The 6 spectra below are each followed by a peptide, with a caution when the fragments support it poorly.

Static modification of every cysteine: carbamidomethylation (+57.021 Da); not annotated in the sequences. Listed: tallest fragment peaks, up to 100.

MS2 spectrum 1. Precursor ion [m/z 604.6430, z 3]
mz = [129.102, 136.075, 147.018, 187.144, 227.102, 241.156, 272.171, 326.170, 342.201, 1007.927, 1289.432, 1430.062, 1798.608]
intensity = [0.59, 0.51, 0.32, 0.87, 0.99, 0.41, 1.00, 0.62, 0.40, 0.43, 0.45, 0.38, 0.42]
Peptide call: no peptide assigned

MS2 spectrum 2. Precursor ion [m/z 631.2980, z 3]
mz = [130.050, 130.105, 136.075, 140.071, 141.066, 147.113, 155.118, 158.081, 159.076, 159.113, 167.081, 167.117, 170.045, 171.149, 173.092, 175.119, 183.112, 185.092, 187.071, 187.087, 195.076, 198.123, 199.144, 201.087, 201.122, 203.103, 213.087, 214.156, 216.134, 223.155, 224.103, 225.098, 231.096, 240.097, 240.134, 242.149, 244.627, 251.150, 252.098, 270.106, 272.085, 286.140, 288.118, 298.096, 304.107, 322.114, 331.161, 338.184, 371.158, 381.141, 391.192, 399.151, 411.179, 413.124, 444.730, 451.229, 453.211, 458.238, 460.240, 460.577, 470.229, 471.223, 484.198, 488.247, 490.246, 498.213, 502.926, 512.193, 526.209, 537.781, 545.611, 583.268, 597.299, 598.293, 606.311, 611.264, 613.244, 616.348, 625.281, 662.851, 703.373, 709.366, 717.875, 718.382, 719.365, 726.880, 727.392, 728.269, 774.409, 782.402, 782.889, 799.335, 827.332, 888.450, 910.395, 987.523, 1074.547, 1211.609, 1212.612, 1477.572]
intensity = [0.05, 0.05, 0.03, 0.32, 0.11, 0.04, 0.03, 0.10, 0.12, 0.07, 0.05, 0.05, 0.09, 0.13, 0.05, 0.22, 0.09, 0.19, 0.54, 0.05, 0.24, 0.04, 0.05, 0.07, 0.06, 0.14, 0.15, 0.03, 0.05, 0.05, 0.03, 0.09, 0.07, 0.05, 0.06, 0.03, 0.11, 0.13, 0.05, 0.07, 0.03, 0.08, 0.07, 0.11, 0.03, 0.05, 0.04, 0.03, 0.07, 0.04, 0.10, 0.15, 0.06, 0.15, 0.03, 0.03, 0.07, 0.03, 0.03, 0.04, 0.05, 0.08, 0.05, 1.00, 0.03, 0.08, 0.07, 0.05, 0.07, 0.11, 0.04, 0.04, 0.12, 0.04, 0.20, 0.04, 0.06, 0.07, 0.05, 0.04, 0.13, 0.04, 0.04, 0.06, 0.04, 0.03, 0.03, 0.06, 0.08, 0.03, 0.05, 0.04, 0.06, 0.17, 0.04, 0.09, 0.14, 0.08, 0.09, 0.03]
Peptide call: no peptide assigned

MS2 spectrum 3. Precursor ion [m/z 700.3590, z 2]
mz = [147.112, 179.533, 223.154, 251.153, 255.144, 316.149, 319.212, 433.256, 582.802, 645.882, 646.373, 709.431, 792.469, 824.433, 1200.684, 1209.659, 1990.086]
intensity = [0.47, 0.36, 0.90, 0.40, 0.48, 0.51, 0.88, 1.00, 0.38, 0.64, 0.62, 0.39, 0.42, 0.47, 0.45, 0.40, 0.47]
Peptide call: VDTSATHREVQR with an M+1 precursor (0.45)
Assignments: 316.149 -> b3; 824.433 -> y6

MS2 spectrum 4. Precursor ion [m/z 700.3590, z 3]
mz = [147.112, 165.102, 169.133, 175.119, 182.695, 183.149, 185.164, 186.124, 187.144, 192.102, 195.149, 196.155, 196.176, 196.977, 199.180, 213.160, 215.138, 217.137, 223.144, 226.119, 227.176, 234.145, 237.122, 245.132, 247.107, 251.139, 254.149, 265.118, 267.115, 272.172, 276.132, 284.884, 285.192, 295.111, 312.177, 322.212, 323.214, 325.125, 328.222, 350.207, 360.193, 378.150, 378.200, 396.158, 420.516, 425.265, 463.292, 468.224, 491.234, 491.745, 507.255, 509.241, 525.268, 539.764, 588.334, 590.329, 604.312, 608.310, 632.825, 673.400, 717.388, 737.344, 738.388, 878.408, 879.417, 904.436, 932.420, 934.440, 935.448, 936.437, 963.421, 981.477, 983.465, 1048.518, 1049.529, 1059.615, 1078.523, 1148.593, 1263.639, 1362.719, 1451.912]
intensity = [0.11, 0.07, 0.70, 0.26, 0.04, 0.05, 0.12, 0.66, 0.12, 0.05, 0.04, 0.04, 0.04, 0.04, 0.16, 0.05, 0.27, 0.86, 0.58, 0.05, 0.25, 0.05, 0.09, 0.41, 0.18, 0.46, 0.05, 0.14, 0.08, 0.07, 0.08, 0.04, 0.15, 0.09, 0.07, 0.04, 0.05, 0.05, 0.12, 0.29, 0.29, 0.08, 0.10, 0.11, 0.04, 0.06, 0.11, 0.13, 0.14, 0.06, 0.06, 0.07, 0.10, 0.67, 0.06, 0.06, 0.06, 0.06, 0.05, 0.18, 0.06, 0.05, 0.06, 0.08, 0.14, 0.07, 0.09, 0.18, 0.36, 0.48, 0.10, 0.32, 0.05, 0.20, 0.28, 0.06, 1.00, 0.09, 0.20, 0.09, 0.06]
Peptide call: no peptide assigned

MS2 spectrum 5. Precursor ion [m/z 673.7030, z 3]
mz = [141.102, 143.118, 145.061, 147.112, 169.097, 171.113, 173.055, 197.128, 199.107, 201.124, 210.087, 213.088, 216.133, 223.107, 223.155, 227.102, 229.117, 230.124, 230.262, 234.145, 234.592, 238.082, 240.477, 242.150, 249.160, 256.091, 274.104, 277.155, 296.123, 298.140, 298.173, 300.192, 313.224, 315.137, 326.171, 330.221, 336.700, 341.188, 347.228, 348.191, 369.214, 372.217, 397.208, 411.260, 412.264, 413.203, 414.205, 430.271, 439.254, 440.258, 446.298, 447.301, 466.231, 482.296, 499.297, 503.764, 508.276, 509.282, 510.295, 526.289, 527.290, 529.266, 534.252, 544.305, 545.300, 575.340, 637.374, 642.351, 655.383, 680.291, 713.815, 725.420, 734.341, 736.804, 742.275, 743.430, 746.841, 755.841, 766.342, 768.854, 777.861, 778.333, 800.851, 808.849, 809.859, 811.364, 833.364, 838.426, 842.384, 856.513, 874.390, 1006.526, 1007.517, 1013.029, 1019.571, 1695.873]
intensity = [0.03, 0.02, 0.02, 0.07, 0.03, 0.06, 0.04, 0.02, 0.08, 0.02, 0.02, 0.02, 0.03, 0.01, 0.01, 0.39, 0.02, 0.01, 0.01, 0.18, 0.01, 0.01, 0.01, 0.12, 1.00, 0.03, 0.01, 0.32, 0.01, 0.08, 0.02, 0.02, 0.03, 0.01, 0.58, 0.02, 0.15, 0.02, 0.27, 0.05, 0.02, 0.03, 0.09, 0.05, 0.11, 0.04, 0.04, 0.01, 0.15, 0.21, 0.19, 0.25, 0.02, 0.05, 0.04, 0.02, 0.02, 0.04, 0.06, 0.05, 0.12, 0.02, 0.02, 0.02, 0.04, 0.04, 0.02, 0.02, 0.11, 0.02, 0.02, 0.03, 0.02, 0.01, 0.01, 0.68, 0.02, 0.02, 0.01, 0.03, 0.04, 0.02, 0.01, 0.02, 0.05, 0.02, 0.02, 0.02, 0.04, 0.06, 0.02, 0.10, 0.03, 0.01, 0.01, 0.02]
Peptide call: none found

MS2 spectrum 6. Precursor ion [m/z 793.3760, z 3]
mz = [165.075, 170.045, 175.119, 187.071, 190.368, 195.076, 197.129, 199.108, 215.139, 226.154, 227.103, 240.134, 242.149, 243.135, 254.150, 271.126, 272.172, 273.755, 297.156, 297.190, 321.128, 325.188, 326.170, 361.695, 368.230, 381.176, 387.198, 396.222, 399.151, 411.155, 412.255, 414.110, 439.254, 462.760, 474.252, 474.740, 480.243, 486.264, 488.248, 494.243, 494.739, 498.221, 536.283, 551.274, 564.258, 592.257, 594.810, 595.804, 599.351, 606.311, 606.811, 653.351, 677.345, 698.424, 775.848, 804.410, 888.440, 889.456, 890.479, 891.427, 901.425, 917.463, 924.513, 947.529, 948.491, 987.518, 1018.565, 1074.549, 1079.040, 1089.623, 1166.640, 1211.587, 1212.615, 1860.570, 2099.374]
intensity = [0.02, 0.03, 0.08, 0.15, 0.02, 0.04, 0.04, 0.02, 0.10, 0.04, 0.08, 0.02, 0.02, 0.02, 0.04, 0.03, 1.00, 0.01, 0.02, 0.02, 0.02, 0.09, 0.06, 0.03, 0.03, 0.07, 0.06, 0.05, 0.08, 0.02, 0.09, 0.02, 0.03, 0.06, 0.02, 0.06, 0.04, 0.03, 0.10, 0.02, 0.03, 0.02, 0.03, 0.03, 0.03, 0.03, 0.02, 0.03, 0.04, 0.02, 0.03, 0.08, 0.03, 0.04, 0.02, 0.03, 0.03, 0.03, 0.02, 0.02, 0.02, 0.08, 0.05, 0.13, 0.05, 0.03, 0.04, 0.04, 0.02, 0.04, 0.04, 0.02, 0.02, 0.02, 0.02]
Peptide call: WDSLTGQLSDRCDWIDQAIV (0.60)
Assignments: 412.255 -> y4-H2O; 888.440 -> y15++; 901.425 -> b8

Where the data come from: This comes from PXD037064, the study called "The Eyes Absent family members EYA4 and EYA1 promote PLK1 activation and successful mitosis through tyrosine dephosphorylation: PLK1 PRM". Sample source (organism): Homo sapiens. Protease used: trypsin. The spectra come from Q Exactive, and fragmentation was by HCD.